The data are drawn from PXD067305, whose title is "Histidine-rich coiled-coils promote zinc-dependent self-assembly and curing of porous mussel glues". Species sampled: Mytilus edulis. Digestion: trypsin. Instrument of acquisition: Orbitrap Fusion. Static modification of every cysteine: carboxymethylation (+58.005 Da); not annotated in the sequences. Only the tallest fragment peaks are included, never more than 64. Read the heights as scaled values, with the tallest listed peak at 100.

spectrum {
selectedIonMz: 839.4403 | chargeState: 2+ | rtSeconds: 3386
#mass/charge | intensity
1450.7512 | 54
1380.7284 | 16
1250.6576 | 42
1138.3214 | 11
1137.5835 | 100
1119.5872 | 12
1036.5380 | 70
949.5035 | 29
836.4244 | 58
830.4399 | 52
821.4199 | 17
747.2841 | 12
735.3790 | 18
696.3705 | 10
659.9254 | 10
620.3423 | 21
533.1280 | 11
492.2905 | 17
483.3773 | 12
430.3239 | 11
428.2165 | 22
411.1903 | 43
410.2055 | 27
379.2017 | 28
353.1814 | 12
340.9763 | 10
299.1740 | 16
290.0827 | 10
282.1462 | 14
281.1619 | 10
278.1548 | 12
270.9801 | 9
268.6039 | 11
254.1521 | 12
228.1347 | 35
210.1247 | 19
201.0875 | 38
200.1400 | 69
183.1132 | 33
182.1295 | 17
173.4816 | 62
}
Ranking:
- QVAELTSITDQLTMK | 99%
Chemical formula: C71H124N18O26S; Monoisotopic mass: 1676.8655 Da; Bonds covered: 12 of 14; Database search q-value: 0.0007; Precursor neutral mass: 1676.866 Da; Order taken from the database: Q1-V2, M14-K15
Labelled peaks: 200.1400 = a2, 201.0875 = internal AE, 210.1247 = b2-18, 228.1347 = b2, 278.1548 = y2, 281.1619 = b3-18, 282.1462 = b3-17, 299.1740 = b3, 379.2017 = y3, 410.2055 = b4-18, 411.1903 = b4-17, 428.2165 = b4, 492.2905 = y4, 620.3423 = y5, 735.3790 = y6, 830.4399 = parent-18^2+, 836.4244 = y7, 949.5035 = y8, 1036.5380 = y9, 1119.5872 = y10-18, 1137.5835 = y10, 1250.6576 = y11, 1450.7512 = y13